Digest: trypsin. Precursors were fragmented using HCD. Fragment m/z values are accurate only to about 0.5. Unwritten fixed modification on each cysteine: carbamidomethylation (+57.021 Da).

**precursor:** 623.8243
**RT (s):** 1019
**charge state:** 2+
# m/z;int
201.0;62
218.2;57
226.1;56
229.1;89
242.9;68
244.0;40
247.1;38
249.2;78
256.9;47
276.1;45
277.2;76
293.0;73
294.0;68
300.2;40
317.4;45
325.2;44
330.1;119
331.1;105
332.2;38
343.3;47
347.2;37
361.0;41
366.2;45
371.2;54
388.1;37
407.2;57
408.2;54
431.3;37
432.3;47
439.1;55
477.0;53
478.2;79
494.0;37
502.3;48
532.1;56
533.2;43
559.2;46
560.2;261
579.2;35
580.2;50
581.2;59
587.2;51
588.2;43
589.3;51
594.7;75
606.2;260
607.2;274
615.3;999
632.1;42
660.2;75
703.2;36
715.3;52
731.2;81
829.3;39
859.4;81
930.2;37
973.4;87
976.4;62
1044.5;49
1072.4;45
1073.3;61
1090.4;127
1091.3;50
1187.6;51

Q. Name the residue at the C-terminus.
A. Arginine (R).

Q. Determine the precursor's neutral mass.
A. 1245.634 Da, calculated as (m/z − 1.00728) × 2.

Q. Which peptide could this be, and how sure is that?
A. RNFNQAQNVR [very strong]

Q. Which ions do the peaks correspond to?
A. y3-NH3 at 371.2, y3 at 388.1, b4 at 532.1, y5 at 587.2, b5 at 660.2, y6 at 715.3, b6 at 731.2, y7 at 829.3, b7 at 859.4, b8 at 973.4, y8 at 976.4, a9 at 1044.5, b9 at 1072.4, y9 at 1090.4, y9 iso1 at 1091.3